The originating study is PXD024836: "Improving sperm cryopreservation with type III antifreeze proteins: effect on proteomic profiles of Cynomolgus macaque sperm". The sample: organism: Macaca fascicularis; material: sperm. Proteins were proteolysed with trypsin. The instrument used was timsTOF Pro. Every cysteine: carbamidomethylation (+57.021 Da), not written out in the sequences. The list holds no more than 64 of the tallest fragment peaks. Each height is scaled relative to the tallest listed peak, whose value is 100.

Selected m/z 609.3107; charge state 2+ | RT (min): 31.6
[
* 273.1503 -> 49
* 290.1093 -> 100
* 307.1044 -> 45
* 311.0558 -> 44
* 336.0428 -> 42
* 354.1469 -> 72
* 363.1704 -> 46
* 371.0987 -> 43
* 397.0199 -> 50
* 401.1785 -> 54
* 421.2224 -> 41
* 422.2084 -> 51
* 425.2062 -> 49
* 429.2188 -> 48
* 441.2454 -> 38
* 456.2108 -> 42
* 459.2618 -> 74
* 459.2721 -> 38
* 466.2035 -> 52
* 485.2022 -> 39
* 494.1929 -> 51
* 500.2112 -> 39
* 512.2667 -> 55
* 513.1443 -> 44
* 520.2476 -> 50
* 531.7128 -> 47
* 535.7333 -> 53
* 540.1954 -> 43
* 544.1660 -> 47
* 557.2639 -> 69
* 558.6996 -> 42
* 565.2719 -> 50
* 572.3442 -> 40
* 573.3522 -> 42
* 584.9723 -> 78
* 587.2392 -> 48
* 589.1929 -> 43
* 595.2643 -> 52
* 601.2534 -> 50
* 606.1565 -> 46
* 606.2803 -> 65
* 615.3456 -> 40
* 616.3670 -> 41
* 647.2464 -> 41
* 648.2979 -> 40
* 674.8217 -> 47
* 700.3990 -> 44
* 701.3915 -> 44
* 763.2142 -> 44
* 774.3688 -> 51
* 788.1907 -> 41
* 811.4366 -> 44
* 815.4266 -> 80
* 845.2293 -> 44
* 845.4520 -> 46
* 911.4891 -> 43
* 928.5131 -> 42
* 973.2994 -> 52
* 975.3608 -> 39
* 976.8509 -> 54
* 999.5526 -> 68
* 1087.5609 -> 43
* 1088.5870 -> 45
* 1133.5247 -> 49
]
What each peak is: 459.2721 y4 | 572.3442 y5 +I | 700.3990 y6 +Q | 815.4266 y7 +D | 928.5131 y8 +L | 999.5526 y9 +A | 290.1093 b3 +MSA | 911.4891 y8-NH3 | 500.2112 b5-H2O
ID: MSALDQIGQVR
Estimated confidence: fairly confident
Lower-ranked matches: none found
Modified residues: none
Share of listed intensity explained: 16%
Bond coverage: 6 of 10
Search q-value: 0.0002
Measured neutral mass: 1216.607 Da
Cleavage: one end was not made by the enzyme
Residues whose order the peaks leave open: M1-S2, G8-R11